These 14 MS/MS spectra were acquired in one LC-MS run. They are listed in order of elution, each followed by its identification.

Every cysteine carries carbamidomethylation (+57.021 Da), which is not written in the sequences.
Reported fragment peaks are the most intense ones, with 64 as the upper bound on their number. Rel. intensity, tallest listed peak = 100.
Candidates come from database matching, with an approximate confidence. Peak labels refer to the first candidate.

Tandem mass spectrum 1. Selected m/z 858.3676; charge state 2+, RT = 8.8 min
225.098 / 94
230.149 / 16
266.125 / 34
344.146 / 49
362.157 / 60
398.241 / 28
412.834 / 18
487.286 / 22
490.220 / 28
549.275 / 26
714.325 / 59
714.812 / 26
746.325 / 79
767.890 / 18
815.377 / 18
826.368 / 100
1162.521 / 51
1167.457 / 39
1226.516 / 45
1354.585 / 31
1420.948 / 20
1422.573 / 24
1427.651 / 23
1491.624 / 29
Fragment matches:
| m/z | ion |
|---|---|
| 225.098 | b2+ |
| 230.149 | y2-CH4SO+ |
| 266.125 | int. HQ |
| 344.146 | b3-H2O+ |
| 362.157 | b3+ |
| 398.241 | y4-CH4SO+ |
| 490.220 | b4+ |
| 549.275 | y5+ |
| 714.325 | y14-CH4SO++ |
| 746.325 | y14++ |
| 826.368 | parent-CH4SO++ |
| 1162.521 | y12-CH4SO+ |
| 1167.457 | b11+ |
| 1226.516 | y12+ |
| 1354.585 | y13+ |
| 1422.573 | b14+ |
| 1491.624 | y14+ |
Top hit: SHHQTSADSTDSPAM[+15.9949]K
How sure: high, 90%
Molecular formula: C67H106N22O29S | Precursor mass error: -0.6 ppm | Intensity explained: 84% | Bonds covered: 5 of 15

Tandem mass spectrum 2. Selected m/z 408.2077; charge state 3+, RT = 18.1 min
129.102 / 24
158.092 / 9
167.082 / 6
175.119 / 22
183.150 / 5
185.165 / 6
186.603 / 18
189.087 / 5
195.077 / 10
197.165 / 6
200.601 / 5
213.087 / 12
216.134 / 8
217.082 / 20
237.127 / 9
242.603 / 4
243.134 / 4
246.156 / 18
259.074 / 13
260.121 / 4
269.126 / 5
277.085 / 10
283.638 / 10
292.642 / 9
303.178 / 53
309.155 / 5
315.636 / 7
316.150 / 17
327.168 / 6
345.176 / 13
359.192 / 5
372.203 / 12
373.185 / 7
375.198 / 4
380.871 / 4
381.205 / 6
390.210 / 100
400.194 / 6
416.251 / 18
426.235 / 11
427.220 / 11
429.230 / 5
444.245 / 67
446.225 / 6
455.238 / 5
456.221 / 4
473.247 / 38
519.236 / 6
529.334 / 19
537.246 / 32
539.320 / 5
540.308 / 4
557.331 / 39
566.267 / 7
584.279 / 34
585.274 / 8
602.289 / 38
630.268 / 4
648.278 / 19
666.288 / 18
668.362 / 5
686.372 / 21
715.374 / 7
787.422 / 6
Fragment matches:
| m/z | ion |
|---|---|
| 158.092 | y1-NH3+ |
| 175.119 | y1+ |
| 186.603 | y4-H2O++ |
| 189.087 | int. SE-CO |
| 216.134 | b2+ |
| 217.082 | int. SE |
| 237.127 | y5-CH4SO++ |
| 243.134 | int. IE |
| 246.156 | y2+ |
| 259.074 | int. EM[+15.9949]-H2O |
| 260.121 | y5-H2O++ |
| 269.126 | y5++ |
| 277.085 | int. EM[+15.9949] |
| 303.178 | y3+ |
| 316.150 | int. SEV |
| 327.168 | b3-H2O+ |
| 345.176 | b3+ |
| 372.203 | y4-H2O+ |
| 373.185 | y4-NH3+ |
| 390.210 | y4+ |
| 416.251 | a4+ |
| 426.235 | b4-H2O+ |
| 427.220 | b4-NH3+ |
| 444.245 | b4+ |
| 473.247 | y5-CH4SO+ |
| 519.236 | y5-H2O+ |
| 529.334 | a5+ |
| 537.246 | y5+ |
| 539.320 | b5-H2O+ |
| 540.308 | b5-NH3+ |
| 557.331 | b5+ |
| 602.289 | y6-CH4SO+ |
| 648.278 | y6-H2O+ |
| 666.288 | y6+ |
| 668.362 | b6-H2O+ |
| 686.372 | b6+ |
| 715.374 | y7-CH4SO+ |
Top hit: KSEVIEM[+15.9949]SGAR
How sure: very high, 99%
Molecular formula: C49H87N15O19S | Precursor mass error: -0.9 ppm | Intensity explained: 77% | Bonds covered: 9 of 10

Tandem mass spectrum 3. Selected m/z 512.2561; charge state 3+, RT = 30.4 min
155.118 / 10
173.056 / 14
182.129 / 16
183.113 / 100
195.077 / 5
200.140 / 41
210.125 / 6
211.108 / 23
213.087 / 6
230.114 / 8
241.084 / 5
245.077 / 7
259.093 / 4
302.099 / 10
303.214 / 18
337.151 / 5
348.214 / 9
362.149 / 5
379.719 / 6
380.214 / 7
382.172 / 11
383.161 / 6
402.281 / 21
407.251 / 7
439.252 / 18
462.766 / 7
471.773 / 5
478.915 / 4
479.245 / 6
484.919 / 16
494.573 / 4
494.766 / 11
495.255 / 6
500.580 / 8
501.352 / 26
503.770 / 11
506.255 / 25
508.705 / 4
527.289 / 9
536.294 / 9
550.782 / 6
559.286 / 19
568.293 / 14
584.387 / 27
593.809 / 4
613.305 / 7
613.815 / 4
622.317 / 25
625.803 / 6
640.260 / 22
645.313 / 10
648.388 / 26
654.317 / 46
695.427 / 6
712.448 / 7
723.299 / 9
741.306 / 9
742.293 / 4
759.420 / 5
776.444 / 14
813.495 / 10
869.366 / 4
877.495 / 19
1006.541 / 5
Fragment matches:
| m/z | ion |
|---|---|
| 173.056 | int. GD |
| 200.140 | a2+ |
| 210.125 | b2-H2O+ |
| 211.108 | b2-NH3+ |
| 230.114 | int. TQ |
| 241.084 | int. EE-H2O |
| 245.077 | int. DE |
| 259.093 | int. EE |
| 302.099 | int. GDE |
| 303.214 | y2+ |
| 380.214 | y6-NH3++ |
| 382.172 | b4-H2O+ |
| 383.161 | b4-NH3+ |
| 402.281 | y3+ |
| 407.251 | y7-CH4SO++ |
| 439.252 | y7++ |
| 471.773 | y8-CH4SO++ |
| 494.766 | y8-H2O++ |
| 495.255 | y8-NH3++ |
| 501.352 | y4+ |
| 503.770 | y8++ |
| 506.255 | parent-H2O+++ |
| 536.294 | y9-CH4SO++ |
| 559.286 | y9-H2O++ |
| 568.293 | y9++ |
| 584.387 | y5-CH4SO+ |
| 593.809 | y10-CH4SO++ |
| 622.317 | y11-CH4SO++ |
| 625.803 | y10++ |
| 640.260 | b6-H2O+ |
| 645.313 | y11-H2O++ |
| 648.388 | y5+ |
| 654.317 | y11++ |
| 712.448 | y6-CH4SO+ |
| 741.306 | b7-H2O+ |
| 742.293 | b7-NH3+ |
| 759.420 | y6-NH3+ |
| 776.444 | y6+ |
| 813.495 | y7-CH4SO+ |
| 869.366 | b8-H2O+ |
| 877.495 | y7+ |
| 1006.541 | y8+ |
Top hit: QVGDEETQM[+15.9949]VVRK
How sure: very high, 99%
Molecular formula: C62H107N19O24S | Precursor mass error: +0.5 ppm | Intensity explained: 69% | Bonds covered: 10 of 12

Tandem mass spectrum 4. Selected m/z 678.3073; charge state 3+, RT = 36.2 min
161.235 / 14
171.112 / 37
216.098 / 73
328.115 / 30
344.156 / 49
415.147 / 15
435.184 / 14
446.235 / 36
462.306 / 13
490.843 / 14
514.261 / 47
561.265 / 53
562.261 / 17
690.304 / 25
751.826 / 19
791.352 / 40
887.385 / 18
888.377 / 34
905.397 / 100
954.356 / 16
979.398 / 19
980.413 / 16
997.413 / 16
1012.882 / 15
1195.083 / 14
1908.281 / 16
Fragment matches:
| m/z | ion |
|---|---|
| 171.112 | b2+ |
| 216.098 | int. SQ |
| 328.115 | int. PDD |
| 344.156 | int. SQQ |
| 415.147 | int. PDDS |
| 446.235 | y4+ |
| 514.261 | b5+ |
| 561.265 | y5+ |
| 690.304 | y6+ |
| 791.352 | y7+ |
| 887.385 | y8-H2O+ |
| 905.397 | y8+ |
| 997.413 | b10-H2O+ |
Top hit: AVSQQPDDSSINTEDGNQK
How sure: high, 90%
Molecular formula: C80H129N25O37 | Precursor mass error: +1.0 ppm | Intensity explained: 71% | Bonds covered: 7 of 18

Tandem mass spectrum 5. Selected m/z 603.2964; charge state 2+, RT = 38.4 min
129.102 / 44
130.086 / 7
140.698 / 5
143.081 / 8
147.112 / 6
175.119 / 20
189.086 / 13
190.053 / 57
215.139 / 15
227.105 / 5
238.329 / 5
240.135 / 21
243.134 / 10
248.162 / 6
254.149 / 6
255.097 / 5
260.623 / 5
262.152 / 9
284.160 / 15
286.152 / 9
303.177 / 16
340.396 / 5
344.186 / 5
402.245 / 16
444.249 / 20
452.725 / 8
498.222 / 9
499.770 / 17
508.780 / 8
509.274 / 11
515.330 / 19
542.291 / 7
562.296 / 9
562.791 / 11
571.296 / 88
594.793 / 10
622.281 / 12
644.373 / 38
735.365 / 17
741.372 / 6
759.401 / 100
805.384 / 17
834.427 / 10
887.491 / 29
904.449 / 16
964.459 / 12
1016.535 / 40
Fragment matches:
| m/z | ion |
|---|---|
| 175.119 | y1+ |
| 190.053 | b1+ |
| 215.139 | int. EL-CO |
| 243.134 | int. EL |
| 255.097 | b2-CH4SO+ |
| 286.152 | y2-NH3+ |
| 303.177 | y2+ |
| 402.245 | y3+ |
| 444.249 | y7++ |
| 498.222 | b4-CH4SO+ |
| 499.770 | y8-H2O++ |
| 515.330 | y4+ |
| 571.296 | parent-CH4SO++ |
| 644.373 | y5+ |
| 759.401 | y6+ |
| 887.491 | y7+ |
| 1016.535 | y8+ |
Top hit: [+42.0106]-M[+15.9949]EKDELVQR
How sure: very high, 99%
Molecular formula: C49H84N14O19S | Precursor mass error: +2.0 ppm | Intensity explained: 61% | Bonds covered: 8 of 8

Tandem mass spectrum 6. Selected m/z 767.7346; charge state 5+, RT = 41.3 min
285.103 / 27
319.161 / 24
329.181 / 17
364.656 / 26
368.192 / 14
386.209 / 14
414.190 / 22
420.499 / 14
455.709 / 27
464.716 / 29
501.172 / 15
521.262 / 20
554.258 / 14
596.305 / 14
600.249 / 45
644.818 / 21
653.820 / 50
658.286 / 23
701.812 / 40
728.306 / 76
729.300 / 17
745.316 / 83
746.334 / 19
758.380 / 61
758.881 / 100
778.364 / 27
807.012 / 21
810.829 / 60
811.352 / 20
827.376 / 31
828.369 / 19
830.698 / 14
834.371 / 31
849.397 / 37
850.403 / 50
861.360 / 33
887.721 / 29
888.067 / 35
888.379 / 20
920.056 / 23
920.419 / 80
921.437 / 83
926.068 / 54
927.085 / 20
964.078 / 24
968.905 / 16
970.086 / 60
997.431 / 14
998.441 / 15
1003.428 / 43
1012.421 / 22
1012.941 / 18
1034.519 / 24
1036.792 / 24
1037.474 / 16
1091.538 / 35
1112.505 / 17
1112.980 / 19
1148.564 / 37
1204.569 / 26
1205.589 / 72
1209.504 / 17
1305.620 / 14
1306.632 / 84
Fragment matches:
| m/z | ion |
|---|---|
| 285.103 | b2+ |
| 329.181 | int. QVT |
| 364.656 | b6++ |
| 414.190 | b7++ |
| 455.709 | b8-H2O++ |
| 464.716 | b8++ |
| 501.172 | b4+ |
| 600.249 | b5+ |
| 658.286 | y12++ |
| 701.812 | y13++ |
| 728.306 | b6+ |
| 729.300 | b14-NH3++ |
| 745.316 | y14++ |
| 810.829 | y15++ |
| 827.376 | b7+ |
| 834.371 | y8+ |
| 861.360 | y16++ |
| 887.721 | y27+++ |
| 926.068 | y28+++ |
| 968.905 | y19++ |
| 998.441 | b20-NH3++ |
| 1003.428 | y30+++ |
| 1012.421 | y20++ |
| 1209.504 | y24++ |
Top hit: M[+15.9949]HTDVQVTMDTAAGHTVSGGTTMSSSEQHSSSHSSSR
How sure: high, 90%
Molecular formula: C149H240N50O63S3 | Precursor mass error: +2.4 ppm | Intensity explained: 38% | Bonds covered: 17 of 36

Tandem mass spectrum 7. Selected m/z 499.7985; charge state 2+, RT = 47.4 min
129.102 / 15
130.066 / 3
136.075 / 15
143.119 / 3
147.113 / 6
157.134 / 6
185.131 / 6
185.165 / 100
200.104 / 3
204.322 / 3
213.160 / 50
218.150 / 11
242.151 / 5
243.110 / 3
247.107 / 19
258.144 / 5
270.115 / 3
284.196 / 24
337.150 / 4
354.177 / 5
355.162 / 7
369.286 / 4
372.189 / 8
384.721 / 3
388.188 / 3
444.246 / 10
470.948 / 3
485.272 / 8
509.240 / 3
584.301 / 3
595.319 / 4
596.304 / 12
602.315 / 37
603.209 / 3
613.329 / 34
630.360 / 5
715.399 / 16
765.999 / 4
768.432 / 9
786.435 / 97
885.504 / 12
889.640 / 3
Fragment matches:
| m/z | ion |
|---|---|
| 129.102 | y1-H2O+ |
| 147.113 | y1+ |
| 185.165 | a2+ |
| 213.160 | b2+ |
| 218.150 | y2+ |
| 284.196 | b3+ |
| 355.162 | int. GPEA |
| 384.721 | y8-H2O++ |
| 444.246 | y4+ |
| 584.301 | y6-H2O+ |
| 602.315 | y6+ |
| 715.399 | y7+ |
| 768.432 | y8-H2O+ |
| 786.435 | y8+ |
| 885.504 | y9+ |
Top hit: IVALTGPEAK
How sure: very high, 99%
Molecular formula: C45H79N11O14 | Precursor mass error: +1.7 ppm | Intensity explained: 70% | Bonds covered: 7 of 9

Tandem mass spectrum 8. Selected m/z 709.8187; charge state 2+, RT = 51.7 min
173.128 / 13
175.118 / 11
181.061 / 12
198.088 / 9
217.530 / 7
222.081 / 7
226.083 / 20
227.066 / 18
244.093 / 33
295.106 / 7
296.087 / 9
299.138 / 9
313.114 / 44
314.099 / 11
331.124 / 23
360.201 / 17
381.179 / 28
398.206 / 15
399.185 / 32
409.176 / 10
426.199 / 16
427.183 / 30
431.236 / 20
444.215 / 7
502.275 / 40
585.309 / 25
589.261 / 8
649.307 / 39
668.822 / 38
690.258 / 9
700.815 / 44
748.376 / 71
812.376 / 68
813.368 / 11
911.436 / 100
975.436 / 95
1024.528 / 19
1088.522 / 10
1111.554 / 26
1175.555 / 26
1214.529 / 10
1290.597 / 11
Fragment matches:
| m/z | ion |
|---|---|
| 175.118 | y1+ |
| 226.083 | b2-H2O+ |
| 227.066 | b2-NH3+ |
| 244.093 | b2+ |
| 313.114 | b3-H2O+ |
| 314.099 | b3-NH3+ |
| 331.124 | b3+ |
| 360.201 | y3+ |
| 426.199 | b4-H2O+ |
| 427.183 | b4-NH3+ |
| 431.236 | y4+ |
| 444.215 | b4+ |
| 502.275 | y5+ |
| 585.309 | y6-CH4SO+ |
| 589.261 | b5-H2O+ |
| 649.307 | y6+ |
| 700.815 | parent-H2O++ |
| 748.376 | y7-CH4SO+ |
| 812.376 | y7+ |
| 911.436 | y8-CH4SO+ |
| 975.436 | y8+ |
| 1024.528 | y9-CH4SO+ |
| 1088.522 | y9+ |
| 1111.554 | y10-CH4SO+ |
| 1175.555 | y10+ |
| 1290.597 | y11+ |
Top hit: QDSIYYM[+15.9949]AAANR
How sure: high, 90%
Molecular formula: C60H91N17O21S | Precursor mass error: -4.8 ppm | Intensity explained: 79% | Bonds covered: 10 of 11

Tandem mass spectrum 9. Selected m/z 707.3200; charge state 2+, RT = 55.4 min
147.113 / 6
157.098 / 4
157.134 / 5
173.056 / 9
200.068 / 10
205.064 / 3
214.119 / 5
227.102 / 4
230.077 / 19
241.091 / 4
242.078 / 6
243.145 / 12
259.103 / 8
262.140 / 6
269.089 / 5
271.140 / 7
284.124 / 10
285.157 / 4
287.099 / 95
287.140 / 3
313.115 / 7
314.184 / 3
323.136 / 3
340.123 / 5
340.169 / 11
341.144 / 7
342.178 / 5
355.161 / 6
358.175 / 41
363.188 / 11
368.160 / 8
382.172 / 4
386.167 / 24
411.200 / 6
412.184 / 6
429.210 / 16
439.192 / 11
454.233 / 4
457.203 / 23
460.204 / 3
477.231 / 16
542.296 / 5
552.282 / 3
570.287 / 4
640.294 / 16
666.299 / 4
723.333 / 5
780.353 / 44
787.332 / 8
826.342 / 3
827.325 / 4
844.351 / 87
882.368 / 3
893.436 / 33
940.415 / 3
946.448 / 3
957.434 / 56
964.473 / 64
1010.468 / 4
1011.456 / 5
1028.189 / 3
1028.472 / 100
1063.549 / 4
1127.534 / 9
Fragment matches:
| m/z | ion |
|---|---|
| 147.113 | y1+ |
| 157.098 | int. GV |
| 173.056 | b2+ |
| 205.064 | int. GM[+15.9949] |
| 214.119 | int. GGV |
| 230.077 | b3+ |
| 259.103 | a4+ |
| 262.140 | y2+ |
| 269.089 | b4-H2O+ |
| 271.140 | int. GGGV |
| 285.157 | int. GGVA |
| 287.099 | b4+ |
| 358.175 | a5+ |
| 363.188 | y3+ |
| 368.160 | b5-H2O+ |
| 386.167 | b5+ |
| 429.210 | a6+ |
| 439.192 | b6-H2O+ |
| 457.203 | b6+ |
| 460.204 | y4-NH3+ |
| 477.231 | y4+ |
| 542.296 | a7+ |
| 552.282 | b7-H2O+ |
| 570.287 | b7+ |
| 640.294 | y5+ |
| 723.333 | y6-CH4SO+ |
| 780.353 | y7-CH4SO+ |
| 787.332 | y6+ |
| 826.342 | y7-H2O+ |
| 827.325 | y7-NH3+ |
| 844.351 | y7+ |
| 893.436 | y8-CH4SO+ |
| 940.415 | y8-NH3+ |
| 957.434 | y8+ |
| 964.473 | y9-CH4SO+ |
| 1010.468 | y9-H2O+ |
| 1028.472 | y9+ |
| 1063.549 | y10-CH4SO+ |
| 1127.534 | y10+ |
Top hit: DGGGVALGM[+15.9949]YNTDK
How sure: very high, 99%
Molecular formula: C58H92N16O23S | Precursor mass error: +0.9 ppm | Intensity explained: 85% | Bonds covered: 12 of 13

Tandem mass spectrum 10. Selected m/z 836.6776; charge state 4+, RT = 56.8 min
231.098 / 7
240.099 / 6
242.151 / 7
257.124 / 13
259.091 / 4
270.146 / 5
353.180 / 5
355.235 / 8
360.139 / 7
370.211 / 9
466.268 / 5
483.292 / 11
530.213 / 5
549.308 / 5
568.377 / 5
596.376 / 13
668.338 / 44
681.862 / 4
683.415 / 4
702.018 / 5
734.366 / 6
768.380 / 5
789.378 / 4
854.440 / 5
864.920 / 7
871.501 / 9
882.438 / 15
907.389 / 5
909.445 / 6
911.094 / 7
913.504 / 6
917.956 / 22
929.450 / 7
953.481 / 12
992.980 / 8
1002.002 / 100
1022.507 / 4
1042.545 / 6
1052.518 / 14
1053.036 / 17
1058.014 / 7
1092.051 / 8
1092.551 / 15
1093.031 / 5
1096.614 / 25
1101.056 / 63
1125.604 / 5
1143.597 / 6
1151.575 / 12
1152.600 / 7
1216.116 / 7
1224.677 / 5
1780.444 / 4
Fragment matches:
| m/z | ion |
|---|---|
| 231.098 | int. TE |
| 242.151 | int. IQ |
| 257.124 | int. QQ |
| 259.091 | int. EE |
| 270.146 | int. TPA |
| 355.235 | b3+ |
| 360.139 | int. TEE |
| 370.211 | int. IQQ |
| 466.268 | b4-NH3+ |
| 483.292 | b4+ |
| 596.376 | b5+ |
| 668.338 | y18+++ |
| 683.415 | b6+ |
| 702.018 | y19+++ |
| 734.366 | y20+++ |
| 871.501 | y7+ |
| 882.438 | y15++ |
| 909.445 | y16-NH3++ |
| 913.504 | b8+ |
| 917.956 | y16++ |
| 953.481 | y17++ |
| 1002.002 | y18++ |
| 1042.545 | b9+ |
| 1052.518 | y19++ |
| 1092.051 | y20-H2O++ |
| 1092.551 | y20-NH3++ |
| 1096.614 | y9+ |
| 1101.056 | y20++ |
| 1143.597 | b10+ |
| 1151.575 | y21++ |
| 1216.116 | y22++ |
| 1224.677 | y10+ |
Top hit: LIQQLSTEETPTPAAGEESHQPQPTRLEQK
How sure: very high, 99%
Molecular formula: C142H231N41O52 | Precursor mass error: +3.6 ppm | Intensity explained: 79% | Bonds covered: 15 of 29

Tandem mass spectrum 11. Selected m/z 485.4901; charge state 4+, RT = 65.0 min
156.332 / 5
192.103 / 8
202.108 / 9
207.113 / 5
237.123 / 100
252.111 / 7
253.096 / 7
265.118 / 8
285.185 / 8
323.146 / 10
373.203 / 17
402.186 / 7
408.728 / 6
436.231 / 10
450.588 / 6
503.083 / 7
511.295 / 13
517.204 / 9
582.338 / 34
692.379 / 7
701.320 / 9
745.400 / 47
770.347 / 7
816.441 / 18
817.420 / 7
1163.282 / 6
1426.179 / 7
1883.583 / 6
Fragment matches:
| m/z | ion |
|---|---|
| 237.123 | a2+ |
| 252.111 | int. NH |
| 265.118 | b2+ |
| 323.146 | int. ANH |
| 373.203 | y6++ |
| 408.728 | y7++ |
| 436.231 | int. ANHL |
| 511.295 | y4+ |
| 517.204 | int. TYHD |
| 582.338 | y5+ |
| 745.400 | y6+ |
| 816.441 | y7+ |
Top hit: TYTYHDIASAAYANHLK
How sure: high, 90%
Molecular formula: C88H127N23O27 | Precursor mass error: +2.1 ppm | Intensity explained: 72% | Bonds covered: 5 of 16

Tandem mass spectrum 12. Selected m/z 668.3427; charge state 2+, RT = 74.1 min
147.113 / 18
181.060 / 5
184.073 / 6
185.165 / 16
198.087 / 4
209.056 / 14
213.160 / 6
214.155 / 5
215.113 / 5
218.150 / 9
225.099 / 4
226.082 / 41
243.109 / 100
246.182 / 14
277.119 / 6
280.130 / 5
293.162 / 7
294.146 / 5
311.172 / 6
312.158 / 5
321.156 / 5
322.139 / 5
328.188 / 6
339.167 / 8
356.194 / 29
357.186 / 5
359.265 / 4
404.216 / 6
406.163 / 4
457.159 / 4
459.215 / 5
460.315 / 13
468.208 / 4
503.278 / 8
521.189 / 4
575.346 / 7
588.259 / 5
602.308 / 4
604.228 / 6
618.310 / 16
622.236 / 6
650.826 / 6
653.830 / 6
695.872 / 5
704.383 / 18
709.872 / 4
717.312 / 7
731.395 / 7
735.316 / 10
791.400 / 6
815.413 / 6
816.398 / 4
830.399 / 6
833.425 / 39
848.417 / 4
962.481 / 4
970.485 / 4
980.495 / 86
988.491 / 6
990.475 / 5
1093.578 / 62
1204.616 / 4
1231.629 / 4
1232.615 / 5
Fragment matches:
| m/z | ion |
|---|---|
| 147.113 | y1+ |
| 185.165 | int. IV-CO |
| 213.160 | int. IV |
| 215.113 | a2+ |
| 225.099 | b2-H2O+ |
| 226.082 | b2-NH3+ |
| 243.109 | b2+ |
| 246.182 | y2+ |
| 277.119 | int. FE |
| 339.167 | b3-NH3+ |
| 356.194 | b3+ |
| 359.265 | y3+ |
| 406.163 | int. FEE |
| 460.315 | y4+ |
| 521.189 | int. FEED |
| 575.346 | y5+ |
| 704.383 | y6+ |
| 815.413 | y7-H2O+ |
| 816.398 | y7-NH3+ |
| 833.425 | y7+ |
| 962.481 | y8-H2O+ |
| 980.495 | y8+ |
| 1093.578 | y9+ |
| 1204.616 | y10-NH3+ |
Top hit: NQLFEEDTIVK
How sure: very high, 99%
Molecular formula: C59H94N14O21 | Precursor mass error: -0.7 ppm | Intensity explained: 68% | Bonds covered: 9 of 10

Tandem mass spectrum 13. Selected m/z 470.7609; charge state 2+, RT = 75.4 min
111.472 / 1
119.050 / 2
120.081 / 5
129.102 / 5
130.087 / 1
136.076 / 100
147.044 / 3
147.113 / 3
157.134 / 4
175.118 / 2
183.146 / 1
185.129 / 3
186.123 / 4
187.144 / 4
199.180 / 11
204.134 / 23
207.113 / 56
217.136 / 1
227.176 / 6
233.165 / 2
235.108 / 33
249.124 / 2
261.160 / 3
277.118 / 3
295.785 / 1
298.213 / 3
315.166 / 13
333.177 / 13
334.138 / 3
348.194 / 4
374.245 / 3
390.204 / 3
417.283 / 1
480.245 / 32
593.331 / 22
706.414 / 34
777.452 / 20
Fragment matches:
| m/z | ion |
|---|---|
| 120.081 | imm(F) |
| 129.102 | y1-H2O+ |
| 130.087 | y1-NH3+ |
| 136.076 | imm(Y) |
| 147.113 | y1+ |
| 157.134 | int. AL-CO |
| 185.129 | int. AL |
| 186.123 | y2-H2O+ |
| 199.180 | int. LI-CO |
| 204.134 | y2+ |
| 207.113 | a2+ |
| 227.176 | int. LI |
| 233.165 | int. IF-CO |
| 235.108 | b2+ |
| 249.124 | int. FE-CO |
| 261.160 | int. IF |
| 277.118 | int. FE |
| 298.213 | int. ALI |
| 315.166 | y3-H2O+ |
| 333.177 | y3+ |
| 334.138 | int. FEG |
| 348.194 | b3+ |
| 374.245 | int. LIF |
| 390.204 | int. IFE |
| 480.245 | y4+ |
| 593.331 | y5+ |
| 706.414 | y6+ |
| 777.452 | y7+ |
Top hit: YALIFEGK
How sure: very high, 99%
Molecular formula: C46H69N9O12 | Precursor mass error: +0.7 ppm | Intensity explained: 96% | Bonds covered: 7 of 7

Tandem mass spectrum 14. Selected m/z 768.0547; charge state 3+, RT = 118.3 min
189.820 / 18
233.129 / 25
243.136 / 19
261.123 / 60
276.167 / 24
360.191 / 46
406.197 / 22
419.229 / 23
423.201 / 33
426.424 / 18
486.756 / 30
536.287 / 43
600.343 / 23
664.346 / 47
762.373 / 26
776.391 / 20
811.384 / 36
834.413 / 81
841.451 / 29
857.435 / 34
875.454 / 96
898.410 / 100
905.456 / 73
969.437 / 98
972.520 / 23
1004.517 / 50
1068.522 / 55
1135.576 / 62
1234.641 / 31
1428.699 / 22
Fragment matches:
| m/z | ion |
|---|---|
| 233.129 | int. PY-CO |
| 243.136 | int. IE |
| 261.123 | int. PY |
| 276.167 | y2+ |
| 360.191 | int. VPY |
| 406.197 | y6++ |
| 423.201 | y3+ |
| 536.287 | y4+ |
| 664.346 | y5+ |
| 762.373 | parent-NH3+++ |
| 776.391 | b7+ |
| 811.384 | y6+ |
| 834.413 | y7-CH4SO+ |
| 857.435 | b8-H2O+ |
| 875.454 | b8+ |
| 898.410 | y7+ |
| 905.456 | y8-CH4SO+ |
| 969.437 | y8+ |
| 972.520 | b9+ |
| 1004.517 | y9-CH4SO+ |
| 1068.522 | y9+ |
| 1135.576 | b10+ |
| 1234.641 | b11+ |
Top hit: FGIELTDVPYVVASM[+15.9949]QIM[+15.9949]TR
How sure: very high, 99%
Molecular formula: C102H164N24O32S2 | Precursor mass error: +1.6 ppm | Intensity explained: 87% | Bonds covered: 12 of 19

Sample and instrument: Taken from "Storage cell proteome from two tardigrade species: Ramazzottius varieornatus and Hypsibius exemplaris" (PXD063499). Species listed for the study: Ramazzottius varieornatus and Hypsibius exemplaris. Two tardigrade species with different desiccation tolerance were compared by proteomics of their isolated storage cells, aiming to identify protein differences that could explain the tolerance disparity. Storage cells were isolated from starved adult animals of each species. The sample: material: storage cells; treatment: starved 48 h. The peptides result from digestion with trypsin. Fragmentation by HCD; spectra measured on Orbitrap Exploris 480.